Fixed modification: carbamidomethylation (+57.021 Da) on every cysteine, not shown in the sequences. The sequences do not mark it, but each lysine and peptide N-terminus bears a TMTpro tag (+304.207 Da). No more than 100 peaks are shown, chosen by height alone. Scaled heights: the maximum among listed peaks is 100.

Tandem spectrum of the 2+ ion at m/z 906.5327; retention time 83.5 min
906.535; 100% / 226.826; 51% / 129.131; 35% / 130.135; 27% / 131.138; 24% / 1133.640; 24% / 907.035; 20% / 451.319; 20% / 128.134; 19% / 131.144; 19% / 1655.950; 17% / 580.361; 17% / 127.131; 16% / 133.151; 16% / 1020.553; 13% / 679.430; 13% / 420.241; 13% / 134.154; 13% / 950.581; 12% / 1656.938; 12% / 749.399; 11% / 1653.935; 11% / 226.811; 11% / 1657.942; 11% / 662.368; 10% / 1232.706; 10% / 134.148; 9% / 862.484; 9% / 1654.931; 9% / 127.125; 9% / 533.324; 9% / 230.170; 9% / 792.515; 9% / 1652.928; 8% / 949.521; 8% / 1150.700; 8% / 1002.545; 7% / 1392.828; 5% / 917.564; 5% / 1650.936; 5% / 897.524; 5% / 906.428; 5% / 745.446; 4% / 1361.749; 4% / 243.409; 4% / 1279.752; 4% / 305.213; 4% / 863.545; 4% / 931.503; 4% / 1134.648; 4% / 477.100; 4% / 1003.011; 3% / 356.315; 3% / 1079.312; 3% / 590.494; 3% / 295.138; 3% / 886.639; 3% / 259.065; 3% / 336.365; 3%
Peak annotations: y1+ = 451.319; y2+ = 580.361; y3+ = 679.430; y4+ = 792.515; y5+ = 863.545; y6+ = 950.581; y8+ = 1150.700; y9+ = 1279.752; y10+ = 1392.828; b1+ = 420.241; b2+ = 533.324; b3+ = 662.368; b4+ = 749.399; b5+ = 862.484; b6+ = 949.521; b7+ = 1020.553; b8+ = 1133.640; b9+ = 1232.706; b10+ = 1361.749; b6-H2O+ = 931.503; b7-H2O+ = 1002.545; precursor-H2O++ = 897.524; precursor++ = 906.535; cleaved tag = 305.213; reporter ion = 127.125; reporter ion = 127.131; reporter ion = 128.134; reporter ion = 129.131; reporter ion = 130.135; reporter ion = 131.138; reporter ion = 131.144; reporter ion = 133.151; reporter ion = 134.148; reporter ion = 134.154; precursor++ iso1 = 907.035; b8+ iso1 = 1134.648
First choice: DIESLSALVEK [0.99]
Modifications: only the fixed ones
Molecular formula: C68[13C]14H140N14[15N]4O26
Monoisotopic mass: 1811.0537 Da
Mass error: -1.6 ppm
From protein: HPt domain-containing protein (Bd0301, Q6MR00)
Location: 28-38
Taxon: Bdellovibrio bacteriovorus
Measured neutral mass: 1811.051 Da

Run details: Organism: Bdellovibrio bacteriovorus HD100. Conditions of this sample: strain: HD100 and K-12 MG1655; material: cell pellet; genotype: wild type; medium: Ca/HEPES buffer. Protein cleavage by trypsin. The data come from Orbitrap Fusion Lumos.